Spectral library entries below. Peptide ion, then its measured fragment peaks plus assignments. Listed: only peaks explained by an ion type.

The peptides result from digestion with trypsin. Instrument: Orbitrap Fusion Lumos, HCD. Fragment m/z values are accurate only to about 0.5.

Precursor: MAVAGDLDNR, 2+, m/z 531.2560
175.1 24 y1 or a2
203.1 43 b2
272.2 3 y2-NH3
289.2 18 y2
302.1 19 b3
404.2 3 y3
430.3 4 b5
517.4 15 y4
518.3 4 y4 M+1
522.0 11 prec-H2O(2+)
632.3 7 y5
633.3 3 y5 M+1
672.4 2 y6-NH3
673.2 1 y6-NH3 M+1
689.4 64 y6
690.4 24 y6 M+1
743.4 2 y7-NH3
744.3 1 y7-NH3 M+1
760.4 100 y7
761.3 40 y7 M+1
859.5 41 y8
860.5 17 y8 M+1
930.6 19 y9
931.5 12 y9 M+1
Reliability: confident